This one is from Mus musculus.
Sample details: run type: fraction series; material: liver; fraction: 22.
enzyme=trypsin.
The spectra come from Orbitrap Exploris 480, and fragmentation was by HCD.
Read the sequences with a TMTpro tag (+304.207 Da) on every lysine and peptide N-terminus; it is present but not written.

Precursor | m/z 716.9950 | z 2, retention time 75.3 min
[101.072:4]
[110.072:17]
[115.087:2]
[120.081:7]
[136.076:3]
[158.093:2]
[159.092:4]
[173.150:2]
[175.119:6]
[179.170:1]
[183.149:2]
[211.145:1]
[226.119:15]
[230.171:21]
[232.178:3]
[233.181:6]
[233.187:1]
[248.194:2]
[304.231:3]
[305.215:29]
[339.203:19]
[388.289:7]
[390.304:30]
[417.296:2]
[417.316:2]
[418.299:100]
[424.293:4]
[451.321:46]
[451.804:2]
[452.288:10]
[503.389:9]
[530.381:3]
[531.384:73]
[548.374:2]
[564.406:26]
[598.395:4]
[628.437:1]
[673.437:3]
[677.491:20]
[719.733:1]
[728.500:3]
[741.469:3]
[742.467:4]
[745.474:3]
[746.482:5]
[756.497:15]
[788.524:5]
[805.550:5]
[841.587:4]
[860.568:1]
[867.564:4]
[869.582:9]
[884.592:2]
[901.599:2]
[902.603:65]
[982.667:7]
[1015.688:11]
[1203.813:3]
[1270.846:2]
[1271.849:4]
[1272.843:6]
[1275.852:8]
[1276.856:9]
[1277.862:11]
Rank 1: LLPQLLK, toss-up or ILPQLLK, toss-up
Observed mass: 1431.975 Da
Assignments (top candidate): {"451.32": "y1", "564.41": "y2", "677.49": "y3", "805.55": "y4", "902.60": "y5", "451.80": "y5^2+", "1015.69": "y6", "418.30": "b1", "531.38": "b2", "628.44": "b3", "756.50": "b4", "869.58": "b5", "982.67": "b6", "788.52": "y4-17", "390.30": "a1", "503.39": "a2", "728.50": "a4", "841.59": "a5", "183.15": "internal LP-28", "211.15": "internal LP", "226.12": "internal PQ", "339.20": "internal LPQ", "452.29": "internal LPQL", "101.07": "imm(Q)", "305.22": "cleaved tag"}